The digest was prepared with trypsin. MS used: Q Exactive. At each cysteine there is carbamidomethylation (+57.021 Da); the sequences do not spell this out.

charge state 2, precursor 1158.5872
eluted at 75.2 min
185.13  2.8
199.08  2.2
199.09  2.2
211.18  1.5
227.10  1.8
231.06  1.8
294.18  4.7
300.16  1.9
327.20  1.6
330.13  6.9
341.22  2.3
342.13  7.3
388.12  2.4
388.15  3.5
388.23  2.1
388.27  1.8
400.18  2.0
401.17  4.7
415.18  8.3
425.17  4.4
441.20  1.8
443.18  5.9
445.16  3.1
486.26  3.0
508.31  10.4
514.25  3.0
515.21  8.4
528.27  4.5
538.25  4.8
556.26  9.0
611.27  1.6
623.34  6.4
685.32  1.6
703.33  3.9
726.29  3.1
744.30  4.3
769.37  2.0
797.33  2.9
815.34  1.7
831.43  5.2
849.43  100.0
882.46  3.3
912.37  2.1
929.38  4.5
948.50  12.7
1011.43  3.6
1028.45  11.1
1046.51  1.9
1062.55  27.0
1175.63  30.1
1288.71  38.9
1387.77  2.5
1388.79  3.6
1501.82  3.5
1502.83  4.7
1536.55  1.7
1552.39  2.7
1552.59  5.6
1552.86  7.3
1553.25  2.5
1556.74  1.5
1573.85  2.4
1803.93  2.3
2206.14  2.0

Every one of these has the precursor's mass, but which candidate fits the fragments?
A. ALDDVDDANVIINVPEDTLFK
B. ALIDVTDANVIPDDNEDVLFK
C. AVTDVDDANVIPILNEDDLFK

It's A: ALDDVDDANVIINVPEDTLFK. Per candidate, the matched b and y ions number 18 for A, 2 for B and 2 for C.

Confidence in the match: 99%
Fragment annotation: 185.13 (b2), 227.10 (internal PE), 231.06 (internal DD), 294.18 (y2), 300.16 (b3), 327.20 (internal NVI), 330.13 (internal DDV), 341.22 (internal IIN), 342.13 (internal PED), 400.18 (internal DANV), 401.17 (internal VDDA), 415.18 (b4), 441.20 (internal VPED), 443.18 (internal PEDT), 445.16 (internal DDVD), 486.26 (a5), 508.31 (y4), 514.25 (b5), 556.26 (internal PEDTL), 611.27 (b6-H2O), 623.34 (y5), 703.33 (internal PEDTLF), 726.29 (b7-H2O), 744.30 (b7), 797.33 (b8-H2O), 815.34 (b8), 831.43 (y7-H2O), 849.43 (y7), 912.37 (b9-NH3), 929.38 (b9), 948.50 (y8), 1011.43 (b10-NH3), 1028.45 (b10), 1062.55 (y9), 1175.63 (y10), 1288.71 (y11), 1387.77 (y12), 1501.82 (y13)